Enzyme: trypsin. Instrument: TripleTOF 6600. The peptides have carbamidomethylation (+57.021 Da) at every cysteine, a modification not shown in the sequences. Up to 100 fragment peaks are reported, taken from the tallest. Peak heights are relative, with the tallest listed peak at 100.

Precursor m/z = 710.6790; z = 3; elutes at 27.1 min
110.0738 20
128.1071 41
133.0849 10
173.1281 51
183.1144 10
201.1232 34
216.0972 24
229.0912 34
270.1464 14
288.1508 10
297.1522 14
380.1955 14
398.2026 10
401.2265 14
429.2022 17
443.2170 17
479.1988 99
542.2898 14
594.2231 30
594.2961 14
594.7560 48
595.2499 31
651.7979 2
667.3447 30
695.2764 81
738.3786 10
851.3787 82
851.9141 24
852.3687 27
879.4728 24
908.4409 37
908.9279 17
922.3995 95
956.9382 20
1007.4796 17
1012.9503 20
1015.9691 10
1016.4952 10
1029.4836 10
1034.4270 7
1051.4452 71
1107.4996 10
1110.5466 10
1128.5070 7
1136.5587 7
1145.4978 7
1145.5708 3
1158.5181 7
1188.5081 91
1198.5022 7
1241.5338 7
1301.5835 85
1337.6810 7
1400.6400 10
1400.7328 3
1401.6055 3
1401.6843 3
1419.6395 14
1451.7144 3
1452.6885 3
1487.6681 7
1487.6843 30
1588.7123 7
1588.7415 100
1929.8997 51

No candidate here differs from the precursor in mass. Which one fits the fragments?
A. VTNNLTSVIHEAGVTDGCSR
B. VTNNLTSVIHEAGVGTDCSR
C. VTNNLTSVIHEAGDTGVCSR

A

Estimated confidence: secure
Peak assignments:
imm. H: 110.0738
a2: 173.1281
b2-H2O: 183.1144
b2: 201.1232
int. TN: 216.0972
int. NN: 229.0912
b3-H2O: 297.1522
b4: 429.2022
y4: 479.1988
b5: 542.2898
y5: 594.2231
y11++: 594.7560
y6: 695.2764
y8: 851.3787
y17++: 908.4409
y9: 922.3995
y18-NH3++: 956.9382
y19-NH3++: 1007.4796
y19++: 1015.9691
y10-NH3: 1034.4270
y10: 1051.4452
y11: 1188.5081
y12: 1301.5835
y13: 1400.6400
y14: 1487.6843
y15: 1588.7415
y18: 1929.8997